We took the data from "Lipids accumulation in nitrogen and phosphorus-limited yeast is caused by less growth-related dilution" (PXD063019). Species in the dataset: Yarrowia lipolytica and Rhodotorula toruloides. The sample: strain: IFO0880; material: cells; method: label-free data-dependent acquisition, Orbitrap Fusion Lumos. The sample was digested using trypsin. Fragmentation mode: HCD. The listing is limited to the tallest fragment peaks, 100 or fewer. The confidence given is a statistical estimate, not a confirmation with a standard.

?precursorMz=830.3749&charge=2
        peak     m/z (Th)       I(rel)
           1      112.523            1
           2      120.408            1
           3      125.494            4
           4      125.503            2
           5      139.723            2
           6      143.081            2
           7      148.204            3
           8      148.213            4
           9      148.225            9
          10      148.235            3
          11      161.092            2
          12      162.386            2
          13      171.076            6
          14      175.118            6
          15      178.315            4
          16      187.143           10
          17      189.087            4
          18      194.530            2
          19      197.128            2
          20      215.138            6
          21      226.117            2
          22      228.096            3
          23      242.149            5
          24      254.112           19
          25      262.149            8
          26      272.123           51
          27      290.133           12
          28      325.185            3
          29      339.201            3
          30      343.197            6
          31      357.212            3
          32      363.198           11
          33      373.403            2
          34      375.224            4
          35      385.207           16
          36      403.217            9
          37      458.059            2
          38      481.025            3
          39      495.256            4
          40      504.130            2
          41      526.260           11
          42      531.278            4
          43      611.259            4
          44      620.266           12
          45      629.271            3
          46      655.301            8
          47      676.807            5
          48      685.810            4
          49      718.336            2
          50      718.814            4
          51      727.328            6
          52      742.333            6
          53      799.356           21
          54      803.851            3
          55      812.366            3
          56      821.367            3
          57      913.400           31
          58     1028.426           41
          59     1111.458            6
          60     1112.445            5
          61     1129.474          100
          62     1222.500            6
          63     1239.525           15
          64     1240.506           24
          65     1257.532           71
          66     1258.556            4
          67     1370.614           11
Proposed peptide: STTLQTDNGSEYTSR [0.99]
Mods: none
Formula: C66H106N20O30
Bond coverage: 13 of 14
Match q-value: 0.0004
Assignments:
* 161.092 = a2
* 171.076 = b2-H2O
* 175.118 = y1
* 187.143 = int(TL-CO)
* 189.087 = b2
* 197.128 = int(TL-H2O)
* 215.138 = int(TL)
* 242.149 = int(LQ)
* 262.149 = y2
* 272.123 = b3-H2O
* 290.133 = b3
* 325.185 = int(TLQ-H2O)
* 343.197 = int(TLQ)
* 363.198 = y3
* 375.224 = a4
* 385.207 = b4-H2O
* 403.217 = b4
* 526.260 = y4
* 531.278 = b5
* 620.266 = y11-H2O^2
* 629.271 = y11^2
* 655.301 = y5
* 676.807 = y12-H2O^2
* 685.810 = y12^2
* 727.328 = y13-H2O^2
* 742.333 = y6
* 799.356 = y7
* 821.367 = precursor-H2O^2
* 913.400 = y8
* 1028.426 = y9
* 1111.458 = y10-H2O
* 1112.445 = y10-NH3
* 1129.474 = y10
* 1239.525 = y11-H2O
* 1240.506 = y11-NH3
* 1257.532 = y11
* 1370.614 = y12